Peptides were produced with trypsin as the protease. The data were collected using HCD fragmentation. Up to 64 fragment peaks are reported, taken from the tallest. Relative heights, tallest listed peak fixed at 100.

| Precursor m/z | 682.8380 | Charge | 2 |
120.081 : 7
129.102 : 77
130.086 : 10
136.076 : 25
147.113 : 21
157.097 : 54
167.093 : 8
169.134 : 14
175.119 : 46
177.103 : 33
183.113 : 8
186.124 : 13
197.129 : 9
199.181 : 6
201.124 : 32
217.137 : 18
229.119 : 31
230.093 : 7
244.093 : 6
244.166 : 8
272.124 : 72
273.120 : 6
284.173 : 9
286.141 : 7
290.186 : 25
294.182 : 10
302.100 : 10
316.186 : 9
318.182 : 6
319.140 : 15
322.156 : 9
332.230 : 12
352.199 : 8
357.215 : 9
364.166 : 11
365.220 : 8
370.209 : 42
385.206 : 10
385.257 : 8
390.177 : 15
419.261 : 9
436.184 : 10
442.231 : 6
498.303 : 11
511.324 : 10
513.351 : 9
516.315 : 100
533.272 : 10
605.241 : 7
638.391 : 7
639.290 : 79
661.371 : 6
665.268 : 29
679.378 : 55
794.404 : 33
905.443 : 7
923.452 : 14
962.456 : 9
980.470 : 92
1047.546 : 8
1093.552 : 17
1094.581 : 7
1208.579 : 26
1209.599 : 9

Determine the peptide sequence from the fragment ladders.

Precursor at m/z 682.8380 and 2+, hence neutral mass 1363.661 Da.

y ladder, starting at 19.018 for water plus a proton, read from the C-terminus:
y1 147.113: +128.095 = K
y3 332.230: +185.117 = a mass that would fit G + K
y4 419.261: +87.031 = S
y5 516.315: +97.054 = P
y6 679.378: +163.063 = Y
y7 794.404: +115.026 = D
y8 923.452: +129.048 = E
y9 980.470: +57.018 = G
y10 1093.552: +113.082 = L/I
y11 1208.579: +115.027 = D
Subtracting the last y ion from MH+: 156.09 = a mass that would fit R, or G + V

b-ion ladder, read starting at the N-terminus, from a single proton (1.007):
b? 157.097: +156.090 = a mass that would fit R, or G + V
b? 272.124: +115.027 = D
b? 385.206: +113.082 = L/I
b? 442.231: +57.025 = G

These steps get as far as <156.090>DLGEDYPS<185.117>K, leaving the gaps open. Any L could be I.

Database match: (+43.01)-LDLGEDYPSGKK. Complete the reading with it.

- (+43.01)-L: calculated 156.090, observed 156.090
- GK: calculated 185.116, observed 185.117
Its calculated mass is 1363.662 Da, and the precursor gives 1363.661.

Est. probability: 0.99
Annotation: a1 (129.102), y1-NH3 (130.086), Imm-Y (136.076), y1 (147.113), b1 (157.097), internal-GK (186.124), internal-DL-CO (201.124), internal-DL (229.119), b2 (272.124), internal-DLG (286.141), internal-GED (302.100), y3 (332.230), a3 (357.215), internal-PSGK (370.209), b3 (385.206), y4 (419.261), b4 (442.231), y5-H2O (498.303), y5 (516.315), y6-H2O (661.371), y6 (679.378), y7 (794.404), y8-H2O (905.443), y8 (923.452), y9-H2O (962.456), y9 (980.470), y10 (1093.552), y11 (1208.579)